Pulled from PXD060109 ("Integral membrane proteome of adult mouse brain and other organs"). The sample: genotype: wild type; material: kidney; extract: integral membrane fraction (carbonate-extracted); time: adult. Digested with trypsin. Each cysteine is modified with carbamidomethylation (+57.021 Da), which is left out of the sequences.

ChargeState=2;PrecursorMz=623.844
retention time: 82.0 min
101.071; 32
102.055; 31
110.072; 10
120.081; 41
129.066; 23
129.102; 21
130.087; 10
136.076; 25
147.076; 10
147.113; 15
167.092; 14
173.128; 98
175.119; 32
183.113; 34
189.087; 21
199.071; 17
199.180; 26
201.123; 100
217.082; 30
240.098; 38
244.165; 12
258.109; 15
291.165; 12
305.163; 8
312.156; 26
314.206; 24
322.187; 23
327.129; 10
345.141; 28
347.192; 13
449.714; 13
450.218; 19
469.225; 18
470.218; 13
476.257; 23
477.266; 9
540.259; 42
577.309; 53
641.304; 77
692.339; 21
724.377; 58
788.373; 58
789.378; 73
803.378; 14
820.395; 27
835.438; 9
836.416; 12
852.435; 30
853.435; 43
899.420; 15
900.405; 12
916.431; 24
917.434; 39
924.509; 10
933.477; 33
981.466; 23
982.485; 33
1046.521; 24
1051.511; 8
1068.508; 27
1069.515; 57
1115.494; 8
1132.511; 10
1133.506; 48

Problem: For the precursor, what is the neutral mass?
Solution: The neutral mass is 1245.673 Da, from (m/z − 1.00728) × 2.

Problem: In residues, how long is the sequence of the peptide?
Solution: 11 residues in total.

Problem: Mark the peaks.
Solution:
mz,ion
101.071,imm Q
129.102,y1-H2O
130.087,y1-NH3
147.113,y1
173.128,a2
183.113,b2-H2O
201.123,b2
291.165,y3
314.206,b3
692.339,y6
803.378,y7-NH3
820.395,y7
933.477,y8

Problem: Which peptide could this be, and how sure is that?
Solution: SLLIQCQLSGK (very high, 99%)

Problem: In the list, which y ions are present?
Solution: y1, y3, y6, y7 and y8.